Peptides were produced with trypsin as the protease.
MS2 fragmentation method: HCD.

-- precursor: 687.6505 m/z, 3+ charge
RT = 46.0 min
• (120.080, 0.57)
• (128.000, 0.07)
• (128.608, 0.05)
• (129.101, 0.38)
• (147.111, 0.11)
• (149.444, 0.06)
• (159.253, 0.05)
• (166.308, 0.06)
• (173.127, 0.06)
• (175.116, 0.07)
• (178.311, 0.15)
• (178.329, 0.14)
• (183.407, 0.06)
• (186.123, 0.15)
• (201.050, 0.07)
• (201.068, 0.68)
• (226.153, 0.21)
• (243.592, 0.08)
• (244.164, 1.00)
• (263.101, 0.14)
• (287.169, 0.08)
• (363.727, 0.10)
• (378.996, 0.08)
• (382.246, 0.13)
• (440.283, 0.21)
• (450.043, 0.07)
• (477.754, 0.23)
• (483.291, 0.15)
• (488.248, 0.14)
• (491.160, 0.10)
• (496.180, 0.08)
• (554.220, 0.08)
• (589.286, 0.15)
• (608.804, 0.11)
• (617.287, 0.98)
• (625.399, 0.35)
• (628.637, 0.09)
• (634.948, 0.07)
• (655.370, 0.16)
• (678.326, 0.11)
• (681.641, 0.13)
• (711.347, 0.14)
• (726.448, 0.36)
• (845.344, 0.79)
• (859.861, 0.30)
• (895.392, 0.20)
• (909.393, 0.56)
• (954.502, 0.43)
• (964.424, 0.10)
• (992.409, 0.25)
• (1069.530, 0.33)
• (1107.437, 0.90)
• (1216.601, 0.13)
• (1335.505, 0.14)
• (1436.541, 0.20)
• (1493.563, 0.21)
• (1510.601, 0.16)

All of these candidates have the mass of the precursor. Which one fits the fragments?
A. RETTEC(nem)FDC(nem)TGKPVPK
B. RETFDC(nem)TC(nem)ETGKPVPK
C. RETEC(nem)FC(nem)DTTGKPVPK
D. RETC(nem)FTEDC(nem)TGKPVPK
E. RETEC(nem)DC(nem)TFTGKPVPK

The answer is A, RETTEC(nem)FDC(nem)TGKPVPK. Matching b and y ions: 22 for A, 11 for B, 11 for C, 17 for D and 11 for E.

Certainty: 0.99
Annotation: F immonium = 120.080; y1-H2O = 129.101; y1 = 147.111; int(GK) = 186.123; y2-H2O = 226.153; y2 = 244.164; int(FD) = 263.101; int(TGK) = 287.169; y7++ = 363.727; int(GKPV) = 382.246; y4 = 440.283; y8++ = 477.754; b4 = 488.248; int(C(nem)FD) = 491.160; b8++ = 554.220; y10++ = 608.804; b5 = 617.287; y6 = 625.399; precursor-H2O+++ = 681.641; y7 = 726.448; b6 = 845.344; b13++ = 859.861; b14++ = 909.393; y8 = 954.502; b7 = 992.409; y9 = 1069.530; b8 = 1107.437; y10 = 1216.601; b9 = 1335.505; b10 = 1436.541; b11 = 1493.563